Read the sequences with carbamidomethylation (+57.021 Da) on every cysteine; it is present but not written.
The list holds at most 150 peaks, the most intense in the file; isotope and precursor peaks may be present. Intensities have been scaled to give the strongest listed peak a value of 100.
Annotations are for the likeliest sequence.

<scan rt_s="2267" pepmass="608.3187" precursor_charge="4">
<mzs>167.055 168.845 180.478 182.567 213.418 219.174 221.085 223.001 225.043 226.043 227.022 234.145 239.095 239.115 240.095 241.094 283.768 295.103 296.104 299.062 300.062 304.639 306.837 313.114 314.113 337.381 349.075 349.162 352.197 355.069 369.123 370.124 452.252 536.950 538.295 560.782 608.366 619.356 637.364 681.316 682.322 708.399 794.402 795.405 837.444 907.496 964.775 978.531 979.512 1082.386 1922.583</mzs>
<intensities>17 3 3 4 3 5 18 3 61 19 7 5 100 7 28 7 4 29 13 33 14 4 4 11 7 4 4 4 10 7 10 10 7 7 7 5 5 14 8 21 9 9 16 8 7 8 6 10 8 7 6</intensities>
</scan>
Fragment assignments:
234.145: y2 +SK
452.252: y4 +FA
681.316: y6 +ND
794.402: y7 +I
907.496: y8 +L
978.531: y9 +A
239.115: b2 +TH
352.197: b3 +I
538.295: b5 +VS
637.364: b6 +V
708.399: b7 +A
837.444: b8 +E
619.356: b6-H2O
682.322: y6 isotope
795.405: y7 isotope
Plausible peptides: {"THIVSVAEETSNALALINDFASK": 0.99}
Elemental formula: C106H172N28O37
Theoretical neutral mass: 2429.2438 Da
Precursor mass error: +0.8 ppm
Matched intensity: 23%
Measured neutral mass: 2429.246 Da
Order taken from the database: T1-H2, V4-S5, E9-L14, N18-D19, F20-A21, S22-K23

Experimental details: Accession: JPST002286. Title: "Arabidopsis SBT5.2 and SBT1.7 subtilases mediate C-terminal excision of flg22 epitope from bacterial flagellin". Sample conditions: organism: Arabidopsis thaliana; strain: Columbia; material: native 2D gel piece of submerged culture medium; genotype: wild type; medium: B5 liquid medium with 1% sucrose; extract: in-gel Lys-C/trypsin digest. The peptides come from proteins digested with trypsin. How were the spectra acquired? On Q Exactive, using HCD.